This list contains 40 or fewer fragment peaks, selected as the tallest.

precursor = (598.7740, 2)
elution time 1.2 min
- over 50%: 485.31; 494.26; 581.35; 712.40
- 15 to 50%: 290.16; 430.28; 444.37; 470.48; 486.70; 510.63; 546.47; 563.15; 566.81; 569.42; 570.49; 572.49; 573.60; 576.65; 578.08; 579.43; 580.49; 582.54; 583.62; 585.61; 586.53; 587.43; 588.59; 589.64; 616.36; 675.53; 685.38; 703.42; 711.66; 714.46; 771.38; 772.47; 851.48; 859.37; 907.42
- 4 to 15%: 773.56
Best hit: [Gln->pyro-Glu]-QLLM[Oxidation]MSGFDR
Confidence: secure
Backbone bonds with an ion: 6 of 9
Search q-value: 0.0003
Precursor neutral mass: 1195.533 Da
Order taken from the database: Q1-L2, G7-F8, D9-R10
Annotated peaks: 290.16 y2+, 430.28 y7++, 485.31 b4+, 486.70 y8++, 494.26 y4+, 581.35 y5+, 582.54 y5+ 13C, 589.64 precursor-H2O++, 616.36 b5+, 685.38 b6-H2O+, 703.42 b6+, 712.40 y6+, 859.37 y7+, 907.42 b8+

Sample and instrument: Proteolytic enzyme: trypsin. Acquired on LTQ Orbitrap Velos. Fragments were measured at unit resolution, so match them within 0.5 m/z.